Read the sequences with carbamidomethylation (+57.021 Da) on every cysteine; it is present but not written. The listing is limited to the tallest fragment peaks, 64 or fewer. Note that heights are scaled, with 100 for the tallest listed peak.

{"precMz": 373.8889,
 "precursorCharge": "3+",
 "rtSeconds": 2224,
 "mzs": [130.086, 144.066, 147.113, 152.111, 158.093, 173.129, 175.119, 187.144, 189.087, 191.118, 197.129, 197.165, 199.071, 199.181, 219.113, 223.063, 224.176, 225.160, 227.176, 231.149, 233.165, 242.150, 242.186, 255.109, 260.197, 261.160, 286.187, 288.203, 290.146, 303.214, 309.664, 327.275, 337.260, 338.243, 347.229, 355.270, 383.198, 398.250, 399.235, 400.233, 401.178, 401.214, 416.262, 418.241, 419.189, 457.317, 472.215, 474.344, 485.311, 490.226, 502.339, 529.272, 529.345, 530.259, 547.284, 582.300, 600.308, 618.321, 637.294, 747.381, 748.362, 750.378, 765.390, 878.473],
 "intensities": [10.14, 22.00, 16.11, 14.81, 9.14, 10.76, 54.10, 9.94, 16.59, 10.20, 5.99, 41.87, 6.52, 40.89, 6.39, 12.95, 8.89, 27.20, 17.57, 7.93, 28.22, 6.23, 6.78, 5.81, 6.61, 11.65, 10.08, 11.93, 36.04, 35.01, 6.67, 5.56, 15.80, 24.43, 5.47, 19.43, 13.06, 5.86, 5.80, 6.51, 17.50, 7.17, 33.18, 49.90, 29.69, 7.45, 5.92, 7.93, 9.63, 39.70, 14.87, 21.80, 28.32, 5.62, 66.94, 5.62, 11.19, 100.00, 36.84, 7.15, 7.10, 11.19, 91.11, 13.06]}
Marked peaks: y_1 +K (147.113), y_2 +R (303.214), y_2 2+ (152.111), y_3 +D (418.241), y_4 +E (547.284), y_5 +A (618.321), y_5 2+ (309.664), y_6 +F (765.390), y_6 2+ (383.198), y_7 +L (878.473), b_2 +KL (242.186), b_3 +L (355.270), b_4 +F (502.339), y_1-NH3 (130.086), y_2-NH3 (286.187), y_3-H2O (400.233), y_3-NH3 (401.214), y_4-H2O (529.272), y_4-NH3 (530.259), y_5-H2O (600.308), y_6-H2O (747.381), y_6-NH3 (748.362), b_2-H2O (224.176), b_2-NH3 (225.160), b_3-H2O (337.260), b_3-NH3 (338.243), b_4-NH3 (485.311), a_3 (327.275), a_4 (474.344), int FA-CO (191.118), int LL-CO (199.181), int FA (219.113), int LL (227.176), int LF-CO (233.165), int LF (261.160), int EDR (401.178), int AEDR (472.215)
Sequence: KLLFAEDRK
Est. probability: 99%
Modifications: none; Chemical formula: C51H86N14O14; Monoisotopic mass: 1118.6448 Da; Precursor error: +0.1 ppm; Intensity explained: 62%; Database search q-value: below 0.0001; Protein's organism: Cajanus cajan; Measured neutral mass: 1118.645 Da

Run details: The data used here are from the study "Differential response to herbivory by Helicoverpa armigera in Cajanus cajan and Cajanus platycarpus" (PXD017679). Biological source: Cajanus cajan. Experimental condition: material: leaf. The protease used was trypsin. Source instrument: Q Exactive HF.